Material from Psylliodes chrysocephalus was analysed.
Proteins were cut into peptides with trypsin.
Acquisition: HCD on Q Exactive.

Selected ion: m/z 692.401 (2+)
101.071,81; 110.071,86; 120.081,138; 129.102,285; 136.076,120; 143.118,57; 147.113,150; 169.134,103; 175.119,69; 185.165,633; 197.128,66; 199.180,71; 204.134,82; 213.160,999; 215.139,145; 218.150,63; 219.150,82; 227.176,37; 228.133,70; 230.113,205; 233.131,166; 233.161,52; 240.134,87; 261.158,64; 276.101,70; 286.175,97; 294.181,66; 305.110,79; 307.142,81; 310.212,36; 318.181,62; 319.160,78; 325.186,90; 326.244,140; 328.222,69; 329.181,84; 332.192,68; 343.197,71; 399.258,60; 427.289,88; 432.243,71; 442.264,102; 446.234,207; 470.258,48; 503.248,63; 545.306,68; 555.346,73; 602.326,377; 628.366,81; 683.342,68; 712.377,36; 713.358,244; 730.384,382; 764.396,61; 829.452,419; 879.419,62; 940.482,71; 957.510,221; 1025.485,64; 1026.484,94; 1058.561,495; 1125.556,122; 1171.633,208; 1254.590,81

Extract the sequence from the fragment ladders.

Precursor at m/z 692.401 and 2+, hence neutral mass 1382.787 Da.

Reading the y ions from the C-terminus, with water plus a proton (19.018) as the start:
y1 147.113: +128.095 = K
y2 218.150: +71.037 = A
y3 332.192: +114.042 = N
y4 446.234: +114.042 = N
y5 545.306: +99.072 = V
y6 602.326: +57.020 = G
y7 730.384: +128.058 = Q
y8 829.452: +99.068 = V
y9 957.510: +128.058 = Q
y10 1058.561: +101.051 = T
y11 1171.633: +113.072 = L/I
From: last y ion; to: whole peptide (MH+); difference: 212.16 = tentatively L/I + V, order unknown

b ladder as read from the N-terminus, with a proton (1.007) as the base:
b2 213.160: +212.153 = tentatively L/I + V, order unknown
b3 326.244: +113.084 = L/I
b4 427.289: +101.045 = T
b5 555.346: +128.057 = Q

Partial sequence: (212.153 Da)LTQVQGVNNAK. Mass does not tell L from I, so L stands for either.

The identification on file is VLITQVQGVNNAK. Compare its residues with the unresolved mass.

Gap 212.153 -> VL (212.152)
The peptide's calculated mass is 1382.788 Da.

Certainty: firm
Peak labels:
101.071,immonium Q
129.102,y1-H2O+
147.113,y1+
185.165,a2+
197.128,int IT-H2O
199.180,int LI-CO
213.160,b2+
215.139,int IT
218.150,y2+
227.176,int LI
228.133,int QV
230.113,int TQ
310.212,int LIT-H2O
325.186,int ITQ-H2O
326.244,b3+
328.222,int LIT
329.181,int TQV
332.192,y3+
343.197,int ITQ
427.289,b4+
442.264,int ITQV
446.234,y4+
545.306,y5+
555.346,b5+
602.326,y6+
713.358,y7-NH3+
730.384,y7+
829.452,y8+
940.482,y9-NH3+
957.510,y9+
1058.561,y10+
1171.633,y11+